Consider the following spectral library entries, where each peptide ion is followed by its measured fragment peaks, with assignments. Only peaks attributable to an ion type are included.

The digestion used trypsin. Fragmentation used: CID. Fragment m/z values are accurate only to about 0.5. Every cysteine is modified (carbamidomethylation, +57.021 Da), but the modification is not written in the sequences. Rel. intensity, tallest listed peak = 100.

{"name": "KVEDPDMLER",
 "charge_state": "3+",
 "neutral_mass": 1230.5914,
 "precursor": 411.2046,
 "data": {"228.1": [10, "b2"],"274.8": [29, "y4(2+)"],"304.1": [62, "y2"],"332.5": [7, "y5(2+)"],"342.7": [29, "b6(2+)"],"380.8": [20, "y6(2+)"],"405.3": [58, "parent-H2O(3+)"],"417.3": [43, "y3"],"455.7": [100, "b8-H2O(2+)"],"464.8": [35, "b8(2+)"],"472.2": [7, "b4"],"503.1": [23, "y8(2+)"],"529.5": [9, "b9(2+)"],"548.2": [28, "y4"],"552.3": [23, "y9(2+)"],"684.3": [31, "b6"],"685.2": [12, "b6 13C"],"815.2": [9, "b7"]}}
Posterior probability: 99%

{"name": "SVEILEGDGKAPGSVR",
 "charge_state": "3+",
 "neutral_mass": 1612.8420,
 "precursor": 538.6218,
 "data": {"187.1": [6, "b2"],"258.2": [13, "y5(2+) or y8(3+)"],"316.1": [7, "b3"],"386.4": [5, "y8(2+)"],"418.2": [5, "y4"],"429.1": [6, "b4"],"476.6": [12, "y14(3+)"],"515.2": [24, "y5"],"516.1": [9, "y5 13C"],"593.5": [28, "y12(2+)"],"650.0": [17, "y13(2+)"],"671.3": [4, "b6"],"714.4": [100, "y7"],"715.4": [43, "y7 13C"]}}
Posterior probability: 99%

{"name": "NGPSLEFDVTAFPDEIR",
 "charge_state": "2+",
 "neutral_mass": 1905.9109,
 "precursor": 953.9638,
 "data": {"629.2": [100, "y5"],"630.2": [41, "y5 13C"],"776.3": [61, "y6"],"777.2": [28, "y6 13C"],"847.3": [41, "y7"],"848.3": [12, "y7 13C"],"942.3": [13, "b9-NH3"],"948.3": [15, "y8"],"1047.4": [11, "y9"],"1114.4": [14, "b11-NH3"],"1131.5": [15, "b11"],"1132.6": [11, "b11 13C"],"1162.4": [13, "y10"],"1261.5": [26, "b12-NH3"],"1278.5": [22, "b12"],"1279.4": [14, "b12 13C"],"1438.5": [15, "y12"],"1439.5": [11, "y12 13C"]}}
Posterior probability: 99%

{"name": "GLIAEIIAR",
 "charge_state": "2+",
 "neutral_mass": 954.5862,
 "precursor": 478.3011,
 "data": {"175.0": [15, "y1"],"246.1": [36, "y2"],"284.1": [28, "b3"],"359.2": [29, "y3"],"360.2": [8, "y3 13C"],"393.3": [55, "y7(2+)"],"455.2": [11, "y4-NH3"],"469.3": [100, "parent-H2O(2+)"],"472.1": [48, "y4"],"473.0": [16, "y4 13C"],"597.3": [28, "b6"],"598.2": [13, "b6 13C"],"601.3": [38, "y5"],"602.4": [18, "y5 13C"],"672.3": [58, "y6"],"673.3": [25, "y6 13C"],"710.3": [28, "b7"],"711.3": [8, "b7 13C"],"781.4": [9, "b8"],"785.4": [20, "y7"],"786.3": [11, "y7 13C"]}}
Posterior probability: 99%